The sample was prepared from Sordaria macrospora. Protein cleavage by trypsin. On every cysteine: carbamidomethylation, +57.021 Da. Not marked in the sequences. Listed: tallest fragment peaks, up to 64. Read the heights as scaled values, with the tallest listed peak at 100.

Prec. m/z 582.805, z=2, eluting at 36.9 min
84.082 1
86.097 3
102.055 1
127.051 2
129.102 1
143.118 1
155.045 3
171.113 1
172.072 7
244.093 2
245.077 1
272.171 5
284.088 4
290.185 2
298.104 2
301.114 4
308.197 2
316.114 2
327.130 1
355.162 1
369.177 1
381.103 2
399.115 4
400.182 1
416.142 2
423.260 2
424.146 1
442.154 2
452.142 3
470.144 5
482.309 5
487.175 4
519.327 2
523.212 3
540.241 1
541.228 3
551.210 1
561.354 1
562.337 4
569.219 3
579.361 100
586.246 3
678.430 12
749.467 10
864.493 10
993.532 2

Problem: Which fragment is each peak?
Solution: 272.171 is y2 +PR, 482.309 is y4 +PL, 579.361 is y5 +P, 290.185 is y5++, 678.430 is y6 +V, 749.467 is y7 +A, 864.493 is y8 +D, 993.532 is y9 +E, 172.072 is b2 +GN, 301.114 is b3 +E, 416.142 is b4 +D, 487.175 is b5 +A, 586.246 is b6 +V, 562.337 is y5-NH3, 155.045 is b2-NH3, 284.088 is b3-NH3, 399.115 is b4-NH3, 569.219 is b6-NH3, 143.118 is internal AV-CO, 171.113 is internal AV, 244.093 is internal NE, 245.077 is internal ED, 298.104 is internal EDA-H2O, 308.197 is internal PPL, 316.114 is internal EDA, 86.097 is immonium L/I, 102.055 is immonium E

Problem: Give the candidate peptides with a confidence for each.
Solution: GNEDAVPPLPR
Probability: 99%
Alternatives: none